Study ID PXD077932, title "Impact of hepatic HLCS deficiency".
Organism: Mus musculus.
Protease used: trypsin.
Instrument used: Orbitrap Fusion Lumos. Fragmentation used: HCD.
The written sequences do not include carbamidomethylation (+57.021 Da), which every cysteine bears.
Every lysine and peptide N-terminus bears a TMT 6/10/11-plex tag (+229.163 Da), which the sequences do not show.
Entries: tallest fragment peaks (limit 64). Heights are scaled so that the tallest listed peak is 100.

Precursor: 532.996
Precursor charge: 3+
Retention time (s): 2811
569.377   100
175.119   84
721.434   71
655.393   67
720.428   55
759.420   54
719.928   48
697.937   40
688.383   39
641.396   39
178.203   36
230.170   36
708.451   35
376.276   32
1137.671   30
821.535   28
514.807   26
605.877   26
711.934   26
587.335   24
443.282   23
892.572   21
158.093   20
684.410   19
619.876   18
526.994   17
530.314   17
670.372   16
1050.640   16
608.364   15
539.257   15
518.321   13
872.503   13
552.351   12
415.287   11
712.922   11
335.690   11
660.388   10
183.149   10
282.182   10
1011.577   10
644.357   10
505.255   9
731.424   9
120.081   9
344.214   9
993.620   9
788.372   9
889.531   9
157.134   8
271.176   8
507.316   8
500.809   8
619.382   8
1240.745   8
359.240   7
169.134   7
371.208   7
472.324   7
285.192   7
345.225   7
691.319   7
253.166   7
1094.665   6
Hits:
* GGVSGTAIRPIALR - 99%
Mods: only the fixed ones | Formula: C67[13C]4H126N21[15N]O19 | Theoretical neutral mass: 1595.9674 Da | Bond coverage: 12 of 13 | Neutral mass: 1595.966 Da | Specificity: one end was not made by the enzyme
Annotated peaks:
158.09,y1-NH3
175.12,y1
230.17,cleaved tag
271.18,y2-NH3
282.18,int PIA
285.19,y5++
344.21,b2
359.24,y3
415.29,a3
443.28,b3
472.32,y4
514.81,b9++
526.99,precursor-H2O+++
530.31,b4
552.35,y5-NH3
569.38,y5
587.34,b5
619.88,b11++
655.39,b12++
660.39,a6
670.37,b6-H2O
688.38,b6
708.45,y6-NH3
711.93,b13++
731.42,a7
759.42,b7
821.54,y7-NH3
872.50,b8
892.57,y8-NH3
993.62,y9-NH3
1011.58,b9-NH3
1050.64,y10-NH3
1137.67,y11-NH3